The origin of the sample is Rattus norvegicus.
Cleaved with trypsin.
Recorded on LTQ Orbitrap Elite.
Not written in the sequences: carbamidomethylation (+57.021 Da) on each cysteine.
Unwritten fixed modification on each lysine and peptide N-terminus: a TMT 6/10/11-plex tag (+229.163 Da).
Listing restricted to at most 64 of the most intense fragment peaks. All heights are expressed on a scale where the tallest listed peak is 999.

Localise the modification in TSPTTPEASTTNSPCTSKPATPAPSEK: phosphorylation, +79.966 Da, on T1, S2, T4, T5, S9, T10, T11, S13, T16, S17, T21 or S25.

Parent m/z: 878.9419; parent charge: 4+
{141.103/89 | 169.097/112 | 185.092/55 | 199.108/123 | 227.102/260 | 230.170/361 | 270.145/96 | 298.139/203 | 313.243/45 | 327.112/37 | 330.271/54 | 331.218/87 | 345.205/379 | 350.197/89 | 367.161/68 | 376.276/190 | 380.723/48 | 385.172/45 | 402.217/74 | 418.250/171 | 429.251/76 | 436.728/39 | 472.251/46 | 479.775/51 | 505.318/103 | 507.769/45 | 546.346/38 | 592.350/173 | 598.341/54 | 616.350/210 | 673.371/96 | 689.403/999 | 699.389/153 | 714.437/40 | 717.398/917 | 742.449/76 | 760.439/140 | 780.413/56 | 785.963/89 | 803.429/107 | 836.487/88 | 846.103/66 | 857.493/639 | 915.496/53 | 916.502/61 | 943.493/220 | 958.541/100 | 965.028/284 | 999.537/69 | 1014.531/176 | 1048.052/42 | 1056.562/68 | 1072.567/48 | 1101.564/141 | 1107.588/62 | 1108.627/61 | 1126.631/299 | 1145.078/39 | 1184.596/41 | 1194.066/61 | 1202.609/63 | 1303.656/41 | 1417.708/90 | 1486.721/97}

The residue carrying it is S13: TSPTTPEASTTNS(+79.97)PCTSKPATPAPSEK. Looking at b11 at 1303.656 and b12 at 1417.708, the match is with S13, not with T11. Modification at S13 explains b10 at 1202.609, b11 at 1303.656 and b12 at 1417.708; modification at T10 does not. Placement on S13 fits y12(2+) at 836.487, y13(2+) at 916.502 and y14(2+) at 965.028; placement on T16 does not.

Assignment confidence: firm, 99%
Fragment annotation: int. PA-28 (141.10) | int. PA (169.10) | int. SP (185.09) | int. PT (199.11) | int. PE (227.10) | intact tag (230.17) | int. PAT (270.15) | int. PEA (298.14) | b1 (331.22) | y4(2+) (345.21) | y1 (376.28) | y5(2+) (380.72) | int. PEAS (385.17) | b2 (418.25) | y6(2+) (429.25) | y7(2+) (479.78) | y2 (505.32) | int. TSK (546.35) | y3 (592.35) | b4-18 (598.34) | b4 (616.35) | y4 (689.40) | b5-18 (699.39) | b5 (717.40) | y10(2+) (742.45) | y5 (760.44) | y11(2+) (785.96) | int. PCTSK (803.43) | y12(2+) (836.49) | y6 (857.49) | a7 (915.50) | y13(2+) (916.50) | b7 (943.49) | y7 (958.54) | y14(2+) (965.03) | y15-98(2+) (999.54) | b8 (1014.53) | y16-98(2+) (1056.56) | b9 (1101.56) | y9-18 (1108.63) | y9 (1126.63) | b18-98(2+) (1145.08) | b10-18 (1184.60) | b18(2+) (1194.07) | b10 (1202.61) | b11 (1303.66) | b12 (1417.71) | b13-98 (1486.72)